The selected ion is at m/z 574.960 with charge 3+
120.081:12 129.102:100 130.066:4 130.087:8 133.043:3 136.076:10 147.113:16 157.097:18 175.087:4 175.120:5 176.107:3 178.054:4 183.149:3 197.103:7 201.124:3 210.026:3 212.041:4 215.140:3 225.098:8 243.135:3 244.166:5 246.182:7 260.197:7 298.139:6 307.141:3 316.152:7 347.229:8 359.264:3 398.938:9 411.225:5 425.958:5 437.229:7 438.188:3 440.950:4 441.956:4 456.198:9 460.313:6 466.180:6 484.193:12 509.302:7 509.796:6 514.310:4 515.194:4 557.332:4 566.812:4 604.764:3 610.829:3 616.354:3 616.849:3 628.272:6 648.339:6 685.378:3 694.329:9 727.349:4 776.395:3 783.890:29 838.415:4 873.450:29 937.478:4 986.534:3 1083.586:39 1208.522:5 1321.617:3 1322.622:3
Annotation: y1 (147.113); y2 (246.182); y3 (359.264); y5 (648.339); y6 (776.395); y7 (873.450); y7++ (437.229); y8 (986.534); y9 (1083.586); y10++ (610.829); y13++ (783.890); b2 (157.097); y1-NH3 (130.087); a2 (129.102); internal SH-CO (197.103); internal EI-CO (215.140); internal SH (225.098); internal EI (243.135); internal GW[Oxidation]SH (484.193); internal PQC[Carbamidomethyl]E (515.194); internal PQC[Carbamidomethyl]EI (628.272); internal PQC[Carbamidomethyl]EIV (727.349); imm. C(cam) (133.043)
Match: GVGW[Oxidation]SHPLPQC[Carbamidomethyl]EIVK
Confidence in the match: 0.70

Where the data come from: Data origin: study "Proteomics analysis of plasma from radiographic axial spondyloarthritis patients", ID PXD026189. organism=Homo sapiens. Sample details: material: depleted plasma; time: baseline; treatment: none (pre-treatment); clinical group: axial spondyloarthritis, responder. Protease for the digest: trypsin. The instrument used was Q Exactive HF.